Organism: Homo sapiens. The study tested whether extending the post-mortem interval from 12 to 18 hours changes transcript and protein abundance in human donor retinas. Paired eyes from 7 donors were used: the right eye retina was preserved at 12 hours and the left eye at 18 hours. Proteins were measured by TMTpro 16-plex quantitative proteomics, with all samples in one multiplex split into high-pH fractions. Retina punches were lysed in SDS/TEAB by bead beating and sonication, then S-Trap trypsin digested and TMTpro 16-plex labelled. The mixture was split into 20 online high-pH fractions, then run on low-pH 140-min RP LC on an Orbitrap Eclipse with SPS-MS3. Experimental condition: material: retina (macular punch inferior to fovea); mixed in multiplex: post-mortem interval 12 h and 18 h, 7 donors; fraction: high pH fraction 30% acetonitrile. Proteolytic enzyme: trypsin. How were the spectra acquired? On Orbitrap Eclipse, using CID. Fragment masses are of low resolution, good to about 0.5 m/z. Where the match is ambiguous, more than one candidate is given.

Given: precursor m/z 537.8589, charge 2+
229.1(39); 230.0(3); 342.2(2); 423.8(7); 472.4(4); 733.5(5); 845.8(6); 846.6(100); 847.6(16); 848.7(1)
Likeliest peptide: [+304.2071]-TLTLLPL [likely]
Peak identities:
229.1(39) "y(2)+"; 230.0(3) "unknown"; 342.2(2) "y(3)+"; 423.8(7) "unknown"; 472.4(4) "unknown"; 733.5(5) "b(4)+"; 845.8(6) "unknown"; 846.6(100) "b(5)+"; 847.6(16) "b(5)+ isotope"; 848.7(1) "unknown"